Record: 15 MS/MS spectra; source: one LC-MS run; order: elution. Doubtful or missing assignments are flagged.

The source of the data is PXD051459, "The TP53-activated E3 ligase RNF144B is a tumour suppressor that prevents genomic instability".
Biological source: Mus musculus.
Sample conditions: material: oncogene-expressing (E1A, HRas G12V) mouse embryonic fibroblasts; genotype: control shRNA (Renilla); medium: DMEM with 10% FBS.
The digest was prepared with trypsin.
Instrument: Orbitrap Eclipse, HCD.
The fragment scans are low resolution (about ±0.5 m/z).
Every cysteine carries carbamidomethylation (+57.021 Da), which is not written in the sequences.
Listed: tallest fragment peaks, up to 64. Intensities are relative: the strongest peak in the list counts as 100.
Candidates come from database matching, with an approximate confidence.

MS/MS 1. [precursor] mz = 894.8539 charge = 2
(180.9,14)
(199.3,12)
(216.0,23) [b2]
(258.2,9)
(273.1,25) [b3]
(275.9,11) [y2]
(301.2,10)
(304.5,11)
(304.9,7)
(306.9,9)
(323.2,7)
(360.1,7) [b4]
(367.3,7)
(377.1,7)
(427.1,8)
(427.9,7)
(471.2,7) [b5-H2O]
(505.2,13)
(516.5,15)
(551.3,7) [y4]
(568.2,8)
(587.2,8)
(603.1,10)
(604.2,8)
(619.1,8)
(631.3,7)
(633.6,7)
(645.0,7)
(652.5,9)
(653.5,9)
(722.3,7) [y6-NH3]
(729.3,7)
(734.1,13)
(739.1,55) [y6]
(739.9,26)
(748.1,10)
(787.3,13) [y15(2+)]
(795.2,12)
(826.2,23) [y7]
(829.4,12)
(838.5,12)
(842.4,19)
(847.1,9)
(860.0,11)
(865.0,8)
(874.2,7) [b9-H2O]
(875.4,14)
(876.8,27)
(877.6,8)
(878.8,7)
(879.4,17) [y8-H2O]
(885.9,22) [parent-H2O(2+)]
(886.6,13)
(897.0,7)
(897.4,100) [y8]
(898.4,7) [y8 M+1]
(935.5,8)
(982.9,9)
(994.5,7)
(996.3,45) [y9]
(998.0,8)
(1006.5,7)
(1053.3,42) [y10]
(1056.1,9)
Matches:
1) SQGSECSGVASSTCDEK | 0.99
Monoisotopic mass: 1787.6938 Da
Precursor error: -0.3 ppm
Intensity explained: 47%
Cleavages seen: 10 of 16
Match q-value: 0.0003

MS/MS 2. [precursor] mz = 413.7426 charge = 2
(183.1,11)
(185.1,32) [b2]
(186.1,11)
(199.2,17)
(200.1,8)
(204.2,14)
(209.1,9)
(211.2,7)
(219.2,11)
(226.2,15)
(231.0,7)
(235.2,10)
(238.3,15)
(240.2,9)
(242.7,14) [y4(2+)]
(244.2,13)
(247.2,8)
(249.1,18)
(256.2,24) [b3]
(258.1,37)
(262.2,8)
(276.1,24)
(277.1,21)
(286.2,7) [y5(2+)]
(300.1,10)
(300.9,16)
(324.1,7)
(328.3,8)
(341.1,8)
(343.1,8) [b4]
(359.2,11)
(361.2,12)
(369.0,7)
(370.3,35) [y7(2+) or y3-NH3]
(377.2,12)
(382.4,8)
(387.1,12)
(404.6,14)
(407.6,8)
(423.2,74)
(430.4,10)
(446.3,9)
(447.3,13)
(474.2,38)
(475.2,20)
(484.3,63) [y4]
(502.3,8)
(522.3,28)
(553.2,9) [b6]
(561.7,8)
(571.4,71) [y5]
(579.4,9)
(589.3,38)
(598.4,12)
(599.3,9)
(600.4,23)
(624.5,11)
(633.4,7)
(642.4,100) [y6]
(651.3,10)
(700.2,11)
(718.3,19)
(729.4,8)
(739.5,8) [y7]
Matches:
1) SPASPLVR | 0.99
Monoisotopic mass: 825.4709 Da
Precursor error: -0.2 ppm
Intensity explained: 32%
Cleavages seen: 5 of 7
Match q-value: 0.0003

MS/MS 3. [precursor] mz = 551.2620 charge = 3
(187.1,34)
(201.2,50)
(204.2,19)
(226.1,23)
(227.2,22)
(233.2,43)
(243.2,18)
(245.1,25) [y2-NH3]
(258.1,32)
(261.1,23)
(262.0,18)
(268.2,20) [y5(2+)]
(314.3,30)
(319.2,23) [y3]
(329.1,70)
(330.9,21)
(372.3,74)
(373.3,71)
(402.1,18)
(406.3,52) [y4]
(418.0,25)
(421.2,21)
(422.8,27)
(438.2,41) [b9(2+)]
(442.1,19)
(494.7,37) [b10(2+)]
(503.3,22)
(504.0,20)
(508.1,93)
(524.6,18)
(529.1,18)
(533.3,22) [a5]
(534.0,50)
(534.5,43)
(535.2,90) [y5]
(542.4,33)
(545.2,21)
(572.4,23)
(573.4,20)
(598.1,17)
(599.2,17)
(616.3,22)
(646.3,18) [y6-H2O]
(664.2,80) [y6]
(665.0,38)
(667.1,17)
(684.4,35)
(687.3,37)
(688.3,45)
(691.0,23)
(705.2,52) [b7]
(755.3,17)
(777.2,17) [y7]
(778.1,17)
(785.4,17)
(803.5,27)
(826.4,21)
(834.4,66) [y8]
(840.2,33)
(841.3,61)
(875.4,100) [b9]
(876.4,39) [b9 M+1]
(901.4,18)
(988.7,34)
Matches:
1) RMEGSGSLGLEESGSR | 0.99
Monoisotopic mass: 1650.7631 Da
Precursor error: +0.6 ppm
Intensity explained: 31%
Cleavages seen: 7 of 15
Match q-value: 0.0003

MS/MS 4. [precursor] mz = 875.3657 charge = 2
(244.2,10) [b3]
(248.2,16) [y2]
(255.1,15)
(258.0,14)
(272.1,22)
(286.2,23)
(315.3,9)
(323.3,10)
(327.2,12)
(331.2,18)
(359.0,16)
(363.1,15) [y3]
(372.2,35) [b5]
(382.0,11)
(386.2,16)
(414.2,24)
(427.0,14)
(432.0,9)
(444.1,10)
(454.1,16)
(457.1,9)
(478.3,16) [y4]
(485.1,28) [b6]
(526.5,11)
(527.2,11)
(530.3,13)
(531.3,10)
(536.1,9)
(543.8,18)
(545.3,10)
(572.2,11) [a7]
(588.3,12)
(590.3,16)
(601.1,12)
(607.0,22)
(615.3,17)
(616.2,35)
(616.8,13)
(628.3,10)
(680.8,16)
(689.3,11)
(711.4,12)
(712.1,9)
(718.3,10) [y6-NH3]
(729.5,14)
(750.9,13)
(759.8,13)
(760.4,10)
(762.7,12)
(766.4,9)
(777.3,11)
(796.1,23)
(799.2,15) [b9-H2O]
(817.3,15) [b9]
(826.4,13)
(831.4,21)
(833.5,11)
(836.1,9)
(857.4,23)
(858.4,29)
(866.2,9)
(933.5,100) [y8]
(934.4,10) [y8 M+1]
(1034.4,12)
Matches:
1) GDAGALDGCPTQEDDTK | 0.99
Monoisotopic mass: 1748.7159 Da
Precursor error: +0.5 ppm
Intensity explained: 27%
Cleavages seen: 7 of 16
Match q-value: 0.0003

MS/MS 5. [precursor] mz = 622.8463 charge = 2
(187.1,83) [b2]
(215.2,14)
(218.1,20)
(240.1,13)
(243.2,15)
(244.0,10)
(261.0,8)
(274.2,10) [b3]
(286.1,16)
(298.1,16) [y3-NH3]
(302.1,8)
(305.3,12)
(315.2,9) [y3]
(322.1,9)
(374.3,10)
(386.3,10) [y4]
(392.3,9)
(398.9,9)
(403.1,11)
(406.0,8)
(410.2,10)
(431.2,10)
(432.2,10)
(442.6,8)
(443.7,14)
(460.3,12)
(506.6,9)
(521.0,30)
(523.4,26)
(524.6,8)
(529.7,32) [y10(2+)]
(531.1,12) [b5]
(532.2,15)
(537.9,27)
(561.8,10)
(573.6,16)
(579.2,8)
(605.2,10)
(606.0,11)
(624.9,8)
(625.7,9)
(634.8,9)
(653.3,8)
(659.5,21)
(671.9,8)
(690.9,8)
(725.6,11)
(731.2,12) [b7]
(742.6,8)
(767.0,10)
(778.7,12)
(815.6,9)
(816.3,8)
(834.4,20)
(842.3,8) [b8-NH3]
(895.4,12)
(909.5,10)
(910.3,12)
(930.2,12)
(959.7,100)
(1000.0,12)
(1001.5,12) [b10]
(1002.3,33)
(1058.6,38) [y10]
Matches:
1) ADSKESLKAAPK | 0.98
Monoisotopic mass: 1243.6772 Da
Precursor error: +0.7 ppm
Intensity explained: 24%
Cleavages seen: 7 of 11
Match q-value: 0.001

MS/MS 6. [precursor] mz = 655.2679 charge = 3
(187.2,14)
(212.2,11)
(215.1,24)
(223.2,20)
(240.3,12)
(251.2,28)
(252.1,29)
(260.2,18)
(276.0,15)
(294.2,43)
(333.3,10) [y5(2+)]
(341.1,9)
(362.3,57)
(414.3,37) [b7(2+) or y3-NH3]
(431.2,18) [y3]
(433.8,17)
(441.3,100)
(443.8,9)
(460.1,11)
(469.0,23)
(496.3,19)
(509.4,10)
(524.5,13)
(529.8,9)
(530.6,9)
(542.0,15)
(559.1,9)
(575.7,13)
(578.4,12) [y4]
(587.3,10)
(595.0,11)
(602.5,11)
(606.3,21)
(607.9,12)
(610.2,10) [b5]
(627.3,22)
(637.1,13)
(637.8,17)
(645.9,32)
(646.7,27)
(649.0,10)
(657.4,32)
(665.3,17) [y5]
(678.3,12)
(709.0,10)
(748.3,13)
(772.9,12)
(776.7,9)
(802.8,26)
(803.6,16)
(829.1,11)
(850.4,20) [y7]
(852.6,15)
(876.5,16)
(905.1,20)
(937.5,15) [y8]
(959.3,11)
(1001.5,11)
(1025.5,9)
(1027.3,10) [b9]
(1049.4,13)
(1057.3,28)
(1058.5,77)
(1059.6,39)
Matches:
1) EYMDACGEASGQSFQQR | 0.90
Monoisotopic mass: 1962.7836 Da
Precursor error: -0.9 ppm
Intensity explained: 12%
Cleavages seen: 6 of 16
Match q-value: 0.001

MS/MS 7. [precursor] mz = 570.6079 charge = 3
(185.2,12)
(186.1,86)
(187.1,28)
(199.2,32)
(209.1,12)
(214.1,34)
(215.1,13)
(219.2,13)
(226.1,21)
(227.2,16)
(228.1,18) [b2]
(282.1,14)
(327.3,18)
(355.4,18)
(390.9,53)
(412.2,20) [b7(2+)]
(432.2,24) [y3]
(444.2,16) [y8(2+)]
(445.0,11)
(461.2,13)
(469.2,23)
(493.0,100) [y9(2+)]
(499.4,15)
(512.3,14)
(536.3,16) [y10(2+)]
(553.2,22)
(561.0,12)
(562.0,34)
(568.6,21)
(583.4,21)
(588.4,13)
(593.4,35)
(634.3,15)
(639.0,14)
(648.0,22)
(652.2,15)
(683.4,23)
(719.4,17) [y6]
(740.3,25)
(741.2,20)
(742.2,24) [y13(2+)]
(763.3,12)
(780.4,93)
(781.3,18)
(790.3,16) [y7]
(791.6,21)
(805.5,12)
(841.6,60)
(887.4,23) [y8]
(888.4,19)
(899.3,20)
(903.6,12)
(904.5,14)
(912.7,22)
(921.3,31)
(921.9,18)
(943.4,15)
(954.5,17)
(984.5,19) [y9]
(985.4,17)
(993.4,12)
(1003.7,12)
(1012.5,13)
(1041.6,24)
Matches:
1) VQPQWSPPAGTEPCR | 0.99
Monoisotopic mass: 1708.7991 Da
Precursor error: +1.6 ppm
Intensity explained: 20%
Cleavages seen: 7 of 14
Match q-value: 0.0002

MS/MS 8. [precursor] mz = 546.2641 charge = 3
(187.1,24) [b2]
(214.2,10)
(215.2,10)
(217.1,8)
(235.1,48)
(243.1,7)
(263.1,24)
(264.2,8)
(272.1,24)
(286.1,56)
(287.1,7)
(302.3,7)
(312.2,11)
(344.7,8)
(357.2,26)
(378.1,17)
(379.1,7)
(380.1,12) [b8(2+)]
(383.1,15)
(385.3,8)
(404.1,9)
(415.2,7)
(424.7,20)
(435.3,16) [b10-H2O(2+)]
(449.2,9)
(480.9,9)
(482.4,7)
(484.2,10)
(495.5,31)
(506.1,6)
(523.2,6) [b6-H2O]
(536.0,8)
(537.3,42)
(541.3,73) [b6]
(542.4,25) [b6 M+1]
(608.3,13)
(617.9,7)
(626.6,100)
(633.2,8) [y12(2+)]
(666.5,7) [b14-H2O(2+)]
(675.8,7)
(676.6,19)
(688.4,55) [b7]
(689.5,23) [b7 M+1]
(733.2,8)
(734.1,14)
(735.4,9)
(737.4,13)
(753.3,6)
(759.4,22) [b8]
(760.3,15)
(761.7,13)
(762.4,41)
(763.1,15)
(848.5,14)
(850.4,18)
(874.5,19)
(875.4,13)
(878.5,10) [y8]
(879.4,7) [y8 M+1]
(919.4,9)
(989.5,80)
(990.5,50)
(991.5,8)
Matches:
1) ADDAPAM[Oxidation]AAGFPFALR | 0.70

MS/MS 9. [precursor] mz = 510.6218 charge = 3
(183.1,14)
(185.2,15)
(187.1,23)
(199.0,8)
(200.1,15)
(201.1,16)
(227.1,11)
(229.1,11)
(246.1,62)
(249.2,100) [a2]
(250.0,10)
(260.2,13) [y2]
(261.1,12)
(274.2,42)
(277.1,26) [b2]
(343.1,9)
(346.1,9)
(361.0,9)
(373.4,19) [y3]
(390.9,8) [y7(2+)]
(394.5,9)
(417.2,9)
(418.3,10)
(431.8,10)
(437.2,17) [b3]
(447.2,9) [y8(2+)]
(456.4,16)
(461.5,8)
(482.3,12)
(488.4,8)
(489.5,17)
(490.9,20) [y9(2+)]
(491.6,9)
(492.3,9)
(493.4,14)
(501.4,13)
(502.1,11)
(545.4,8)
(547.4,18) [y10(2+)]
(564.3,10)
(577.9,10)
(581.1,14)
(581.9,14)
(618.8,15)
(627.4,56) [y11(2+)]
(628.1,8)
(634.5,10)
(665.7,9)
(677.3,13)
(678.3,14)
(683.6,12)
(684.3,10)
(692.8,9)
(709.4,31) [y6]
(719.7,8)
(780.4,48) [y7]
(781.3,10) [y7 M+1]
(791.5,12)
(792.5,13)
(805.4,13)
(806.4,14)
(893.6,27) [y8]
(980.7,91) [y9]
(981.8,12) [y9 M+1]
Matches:
1) YLCISLAQAHILK | 0.99
Monoisotopic mass: 1528.8436 Da
Precursor error: +0.0 ppm
Intensity explained: 44%
Cleavages seen: 8 of 12
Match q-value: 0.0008

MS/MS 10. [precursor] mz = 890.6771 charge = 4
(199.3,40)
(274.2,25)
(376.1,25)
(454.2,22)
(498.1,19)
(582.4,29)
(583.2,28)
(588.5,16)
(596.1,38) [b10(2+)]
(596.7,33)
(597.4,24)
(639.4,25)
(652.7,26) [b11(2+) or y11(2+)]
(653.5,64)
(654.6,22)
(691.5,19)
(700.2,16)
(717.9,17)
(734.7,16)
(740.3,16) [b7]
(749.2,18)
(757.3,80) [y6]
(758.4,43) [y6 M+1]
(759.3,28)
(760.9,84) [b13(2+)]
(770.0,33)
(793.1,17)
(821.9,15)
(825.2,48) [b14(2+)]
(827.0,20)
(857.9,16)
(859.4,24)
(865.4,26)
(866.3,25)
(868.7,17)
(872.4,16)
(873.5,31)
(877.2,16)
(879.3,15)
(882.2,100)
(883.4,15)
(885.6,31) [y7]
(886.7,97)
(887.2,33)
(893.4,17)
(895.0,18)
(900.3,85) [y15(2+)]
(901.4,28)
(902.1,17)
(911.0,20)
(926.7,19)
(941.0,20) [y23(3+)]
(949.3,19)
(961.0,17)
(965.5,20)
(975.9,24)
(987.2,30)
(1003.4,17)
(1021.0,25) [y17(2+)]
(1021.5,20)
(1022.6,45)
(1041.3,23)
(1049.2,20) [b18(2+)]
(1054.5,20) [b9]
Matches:
1) KEGSSHNWQHITDQIGMFCFTGLKPEQVER | 0.90
Monoisotopic mass: 3558.6773 Da
Precursor error: +0.6 ppm
Intensity explained: 29%
Cleavages seen: 9 of 29
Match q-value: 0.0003

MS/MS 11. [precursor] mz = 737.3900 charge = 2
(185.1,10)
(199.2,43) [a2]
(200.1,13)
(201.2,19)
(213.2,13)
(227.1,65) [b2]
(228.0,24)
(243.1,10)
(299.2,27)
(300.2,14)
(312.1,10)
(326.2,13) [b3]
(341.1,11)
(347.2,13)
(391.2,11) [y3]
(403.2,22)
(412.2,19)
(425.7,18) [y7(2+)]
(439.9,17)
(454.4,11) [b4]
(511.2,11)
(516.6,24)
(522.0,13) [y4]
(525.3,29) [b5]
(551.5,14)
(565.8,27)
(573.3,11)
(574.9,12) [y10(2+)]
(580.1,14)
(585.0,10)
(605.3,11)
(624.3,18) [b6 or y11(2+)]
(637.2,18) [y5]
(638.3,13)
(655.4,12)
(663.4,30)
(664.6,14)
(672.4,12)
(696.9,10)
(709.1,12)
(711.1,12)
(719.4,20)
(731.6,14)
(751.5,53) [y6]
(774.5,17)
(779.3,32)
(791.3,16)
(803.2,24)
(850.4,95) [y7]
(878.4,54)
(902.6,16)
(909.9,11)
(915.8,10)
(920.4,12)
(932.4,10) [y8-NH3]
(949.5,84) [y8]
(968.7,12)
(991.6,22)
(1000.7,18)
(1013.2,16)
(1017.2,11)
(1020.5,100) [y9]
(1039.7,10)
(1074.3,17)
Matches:
1) ILVQAVVNDMTDR | 0.99
Monoisotopic mass: 1472.7657 Da
Precursor error: -0.2 ppm
Intensity explained: 43%
Cleavages seen: 9 of 12
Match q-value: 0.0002

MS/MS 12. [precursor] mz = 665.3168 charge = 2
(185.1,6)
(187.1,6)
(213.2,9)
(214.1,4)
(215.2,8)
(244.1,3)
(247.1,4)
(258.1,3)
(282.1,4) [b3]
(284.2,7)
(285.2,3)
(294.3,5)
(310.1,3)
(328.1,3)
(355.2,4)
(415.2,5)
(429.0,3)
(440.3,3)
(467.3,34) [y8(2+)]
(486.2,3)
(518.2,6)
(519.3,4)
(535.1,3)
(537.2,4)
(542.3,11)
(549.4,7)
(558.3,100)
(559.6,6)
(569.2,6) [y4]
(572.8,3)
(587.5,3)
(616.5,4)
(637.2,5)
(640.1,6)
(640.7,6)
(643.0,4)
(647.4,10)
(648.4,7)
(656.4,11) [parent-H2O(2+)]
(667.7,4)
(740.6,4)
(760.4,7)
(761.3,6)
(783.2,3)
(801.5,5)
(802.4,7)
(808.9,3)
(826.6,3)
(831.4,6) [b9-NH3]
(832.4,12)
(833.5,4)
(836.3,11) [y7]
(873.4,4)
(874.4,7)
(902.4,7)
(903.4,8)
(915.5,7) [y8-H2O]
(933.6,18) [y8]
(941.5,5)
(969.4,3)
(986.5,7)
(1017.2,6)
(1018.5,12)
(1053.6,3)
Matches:
1) [Gln->pyro-Glu]-QAVDPPVASFCR | 0.90
Monoisotopic mass: 1328.6183 Da
Precursor error: +0.5 ppm
Intensity explained: 20%
Cleavages seen: 4 of 11
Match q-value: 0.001

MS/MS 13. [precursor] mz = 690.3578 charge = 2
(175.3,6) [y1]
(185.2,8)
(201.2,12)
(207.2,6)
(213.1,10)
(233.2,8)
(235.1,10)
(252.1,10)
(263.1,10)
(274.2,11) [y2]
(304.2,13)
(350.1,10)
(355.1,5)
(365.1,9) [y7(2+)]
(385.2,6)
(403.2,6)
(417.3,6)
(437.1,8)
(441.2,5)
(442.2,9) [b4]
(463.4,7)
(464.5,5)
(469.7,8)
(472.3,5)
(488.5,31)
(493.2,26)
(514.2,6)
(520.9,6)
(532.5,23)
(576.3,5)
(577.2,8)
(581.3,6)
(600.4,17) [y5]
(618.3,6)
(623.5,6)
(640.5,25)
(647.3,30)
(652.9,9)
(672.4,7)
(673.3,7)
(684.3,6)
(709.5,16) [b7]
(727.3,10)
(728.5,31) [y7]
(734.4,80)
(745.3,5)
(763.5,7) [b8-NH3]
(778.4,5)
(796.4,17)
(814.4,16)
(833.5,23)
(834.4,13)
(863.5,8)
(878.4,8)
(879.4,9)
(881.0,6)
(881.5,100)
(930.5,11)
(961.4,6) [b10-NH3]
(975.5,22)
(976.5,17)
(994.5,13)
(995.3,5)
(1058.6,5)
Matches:
1) [Gln->pyro-Glu]-QSWGPLGAPTQVR | 0.90
Monoisotopic mass: 1378.6993 Da
Precursor error: +1.2 ppm
Intensity explained: 13%
Cleavages seen: 6 of 12
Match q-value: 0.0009

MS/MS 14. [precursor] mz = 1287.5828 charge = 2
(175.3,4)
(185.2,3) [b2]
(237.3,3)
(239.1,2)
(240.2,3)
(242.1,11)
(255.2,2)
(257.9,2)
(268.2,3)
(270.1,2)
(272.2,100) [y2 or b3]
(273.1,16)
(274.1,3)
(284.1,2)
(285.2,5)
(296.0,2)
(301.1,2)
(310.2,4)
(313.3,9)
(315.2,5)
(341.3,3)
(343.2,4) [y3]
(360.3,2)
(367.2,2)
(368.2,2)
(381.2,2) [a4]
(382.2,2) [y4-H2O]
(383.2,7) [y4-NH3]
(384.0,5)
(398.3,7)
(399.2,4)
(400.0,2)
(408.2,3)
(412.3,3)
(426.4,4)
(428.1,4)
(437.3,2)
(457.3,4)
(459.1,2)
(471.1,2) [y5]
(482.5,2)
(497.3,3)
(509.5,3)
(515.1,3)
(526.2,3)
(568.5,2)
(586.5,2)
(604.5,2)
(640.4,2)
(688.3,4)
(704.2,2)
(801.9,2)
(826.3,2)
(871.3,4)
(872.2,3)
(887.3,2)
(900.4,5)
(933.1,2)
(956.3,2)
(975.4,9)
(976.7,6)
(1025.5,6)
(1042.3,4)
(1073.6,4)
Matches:
1) ALSHAELFGDESEEEDSSLGAGAPR | 0.55
2) DWDPSSTEGGSSPLICPDSSARPR | 0.10
More than one sequence is compatible with the scan.

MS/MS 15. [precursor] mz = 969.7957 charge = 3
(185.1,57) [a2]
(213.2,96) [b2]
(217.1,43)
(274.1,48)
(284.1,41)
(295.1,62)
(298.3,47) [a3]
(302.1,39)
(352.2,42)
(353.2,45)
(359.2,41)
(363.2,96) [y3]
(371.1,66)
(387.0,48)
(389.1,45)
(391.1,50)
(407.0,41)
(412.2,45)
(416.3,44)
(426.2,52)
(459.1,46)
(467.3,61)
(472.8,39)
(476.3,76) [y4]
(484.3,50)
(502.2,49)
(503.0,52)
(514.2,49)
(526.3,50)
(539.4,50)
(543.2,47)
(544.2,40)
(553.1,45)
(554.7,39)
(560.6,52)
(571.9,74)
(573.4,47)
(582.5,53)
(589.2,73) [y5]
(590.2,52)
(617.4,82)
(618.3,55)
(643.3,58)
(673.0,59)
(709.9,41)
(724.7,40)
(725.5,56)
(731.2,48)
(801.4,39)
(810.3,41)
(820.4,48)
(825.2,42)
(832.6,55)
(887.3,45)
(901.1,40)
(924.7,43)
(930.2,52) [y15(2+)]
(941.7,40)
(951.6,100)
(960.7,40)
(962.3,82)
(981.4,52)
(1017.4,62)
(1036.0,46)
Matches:
1) LVLEYLSACDECYISEMELLLSEK | 0.90
Monoisotopic mass: 2906.3639 Da
Precursor error: +0.5 ppm
Intensity explained: 15%
Cleavages seen: 5 of 23
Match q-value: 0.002